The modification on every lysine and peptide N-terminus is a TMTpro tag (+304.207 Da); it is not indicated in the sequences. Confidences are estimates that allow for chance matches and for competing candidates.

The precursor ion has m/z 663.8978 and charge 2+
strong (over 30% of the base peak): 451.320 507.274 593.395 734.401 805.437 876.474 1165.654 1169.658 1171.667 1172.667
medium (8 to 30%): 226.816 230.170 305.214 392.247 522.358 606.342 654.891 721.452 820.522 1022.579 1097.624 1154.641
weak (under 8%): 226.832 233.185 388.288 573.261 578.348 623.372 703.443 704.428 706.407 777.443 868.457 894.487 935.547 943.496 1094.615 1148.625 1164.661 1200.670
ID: SDVQAAK
Confidence: 99%
Close rivals: none in contention
PTMs: only the fixed ones
Chemical formula: C45[13C]14H101N11[15N]4O18
Mass error: +0.8 ppm
Backbone bonds with an ion: 6 of 6
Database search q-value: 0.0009
Measured neutral mass: 1325.781 Da
Marked peaks:
* 305.214 = intact tag
* 392.247 = b1
* 451.320 = y1
* 507.274 = b2
* 522.358 = y2
* 578.348 = a3
* 593.395 = y3
* 606.342 = b3
* 654.891 = precursor-H2O²⁺
* 703.443 = y4-H2O
* 704.428 = y4-NH3
* 706.407 = a4
* 721.452 = y4
* 734.401 = b4
* 777.443 = a5
* 805.437 = b5
* 820.522 = y5
* 876.474 = b6
* 935.547 = y6

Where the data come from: Digest: trypsin. Tandem mass spectra were obtained on Orbitrap Fusion Lumos.